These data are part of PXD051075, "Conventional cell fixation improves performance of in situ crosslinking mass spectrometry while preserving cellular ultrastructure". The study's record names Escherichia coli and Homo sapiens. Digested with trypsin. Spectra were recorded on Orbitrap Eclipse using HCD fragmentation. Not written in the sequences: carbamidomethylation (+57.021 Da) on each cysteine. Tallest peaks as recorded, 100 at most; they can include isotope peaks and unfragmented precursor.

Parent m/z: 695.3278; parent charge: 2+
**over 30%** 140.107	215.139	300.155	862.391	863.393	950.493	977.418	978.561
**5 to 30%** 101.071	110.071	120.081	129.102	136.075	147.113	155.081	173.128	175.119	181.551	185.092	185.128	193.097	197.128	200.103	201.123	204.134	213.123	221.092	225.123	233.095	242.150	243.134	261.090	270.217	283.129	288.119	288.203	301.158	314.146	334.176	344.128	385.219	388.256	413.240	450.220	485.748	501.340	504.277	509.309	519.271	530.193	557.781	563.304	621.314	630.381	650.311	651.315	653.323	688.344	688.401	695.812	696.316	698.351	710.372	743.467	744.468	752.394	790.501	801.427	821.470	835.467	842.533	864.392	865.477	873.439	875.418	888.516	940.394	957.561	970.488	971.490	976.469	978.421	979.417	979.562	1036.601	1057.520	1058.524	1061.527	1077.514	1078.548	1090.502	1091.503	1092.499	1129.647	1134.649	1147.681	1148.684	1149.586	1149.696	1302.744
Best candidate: DK(+56.03)LDPDMALCR (highly likely)
Modified residues: propionylation on K2 | Formula: C57H96N16O20S2 | Calculated mass: 1388.6428 Da | Bonds covered: 6 of 10 | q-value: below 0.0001 | Protein's organism: Homo sapiens | Order not shown by the fragments: D1-K2, P5-D6, A8-C10
Assignments:
175.119 y1
283.129 b2-NH3
300.155 b2
301.158 b2 M+1
344.128 int(PDM)
413.240 b3
519.271 y4
650.311 y5
651.315 y5 M+1
862.391 y7
863.393 y7 M+1
864.392 y7 M+2
977.418 y8
978.421 y8 M+1
979.417 y8 M+2
1090.502 y9
1091.503 y9 M+1
1092.499 y9 M+2